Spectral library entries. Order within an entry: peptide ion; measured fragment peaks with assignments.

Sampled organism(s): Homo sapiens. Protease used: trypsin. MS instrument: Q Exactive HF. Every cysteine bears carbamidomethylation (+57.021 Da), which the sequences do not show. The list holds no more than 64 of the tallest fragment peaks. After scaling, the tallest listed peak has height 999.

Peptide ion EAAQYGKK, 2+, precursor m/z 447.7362
101.071 <179> <imm. Q>; 102.056 <235> <a(1)>;
110.072 <72>; 115.087 <60>;
117.286 <36>; 129.102 <999> <y(1)-H2O>;
130.086 <297> <y(1)-NH3>; 136.076 <72> <imm. Y>;
147.113 <316> <y(1)>; 149.024 <274>;
155.081 <426>; 156.138 <42>;
166.878 <35>; 173.092 <390> <a(2)>;
173.128 <55>; 175.119 <243>;
182.107 <37>; 183.076 <341> <b(2)-H2O>;
186.124 <333> <internal GK>; 200.103 <283> <internal AQ>;
201.087 <149> <b(2)>; 213.686 <36>;
226.118 <173>; 234.051 <52>;
234.644 <41>; 254.114 <192> <b(3)-H2O>;
271.140 <245> <internal AAQ>; 275.207 <71> <y(2)>;
303.175 <64>; 303.666 <75> <y(5)-NH3²⁺>;
312.177 <40> <y(5)²⁺>; 330.178 <55>;
332.228 <437> <y(3)>; 339.178 <152>;
347.693 <308> <y(6)²⁺>; 349.189 <78> <internal YGK>;
369.894 <35>; 382.170 <159> <b(4)-H2O>;
385.092 <37>; 391.204 <85>;
403.717 <197>; 426.908 <40>;
430.219 <87>; 438.734 <286> <p-H2O²⁺>;
473.950 <44>; 495.292 <641> <y(4)>;
580.301 <45>; 605.344 <69>;
606.327 <364> <y(5)-NH3>; 623.349 <89> <y(5)>;
677.348 <52>; 694.387 <437> <y(6)>;
760.815 <38>; 765.425 <46> <y(7)>
Reliability: very high

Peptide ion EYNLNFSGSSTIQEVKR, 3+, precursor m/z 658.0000
100.559 <105>; 106.862 <108>;
120.081 <999> <imm. F>; 129.103 <494>;
136.076 <533> <imm. Y>; 175.119 <204> <y(1)>;
183.113 <135>; 196.046 <106>;
228.134 <231> <internal NL>; 233.165 <465>;
234.124 <279> <internal NF-CO>; 247.107 <161>;
261.158 <168>; 261.949 <106>;
262.116 <131> <internal NF>; 265.118 <448> <a(2)>;
293.115 <175> <b(2)>; 302.133 <130>;
303.212 <130> <y(2)>; 389.145 <703> <b(3)-H2O>;
401.142 <136>; 402.280 <156> <y(3)>;
415.308 <129>; 531.323 <153> <y(4)>;
552.801 <111> <y(10)²⁺>; 596.315 <443> <y(11)²⁺>;
669.844 <156> <y(12)²⁺>; 726.871 <131> <y(13)²⁺>;
733.565 <130>; 1017.492 <136>;
1104.606 <214> <y(10)>; 1191.627 <450> <y(11)>;
1231.734 <137>; 1928.379 <136>
Reliability: very high

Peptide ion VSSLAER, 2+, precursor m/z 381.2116
101.071 <60>; 102.055 <47> <imm. E>;
110.072 <349>; 112.087 <64> <imm. R-NH3>;
113.072 <51>; 120.081 <49>;
127.087 <44>; 129.102 <998>;
130.087 <271>; 131.081 <74>;
136.075 <78>; 141.102 <171>;
143.118 <48>; 147.113 <272>;
155.118 <72>; 158.093 <90> <y(1)-NH3>;
159.077 <67>; 159.113 <429> <a(2)>;
166.061 <44>; 169.097 <265> <b(2)-H2O>;
171.113 <44>; 173.129 <69>;
175.119 <928> <y(1)>; 183.114 <48>;
186.087 <44>; 186.124 <983>;
187.107 <190> <b(2)>; 187.144 <60>;
197.127 <54>; 201.123 <50>;
214.120 <68>; 218.148 <49>;
224.136 <50>; 244.164 <51>;
245.126 <64>; 247.119 <145>;
262.151 <56>; 274.171 <243>;
287.134 <78> <y(2)-NH3>; 296.132 <61>;
300.159 <201>; 301.126 <123>;
304.162 <59> <y(2)>; 323.191 <66>;
328.699 <61>; 340.161 <48>;
345.212 <226>; 361.218 <69>;
375.201 <308> <y(3)>; 403.213 <167>;
404.214 <258>; 450.282 <77>;
462.249 <199>; 474.305 <166>;
488.279 <165> <y(4)>; 516.309 <74>;
547.335 <999>; 575.314 <608> <y(5)>;
589.342 <44>; 626.318 <59>;
644.336 <63> <y(6)-H2O>; 659.379 <60>;
662.347 <877> <y(6)>; 682.089 <49>
Reliability: very high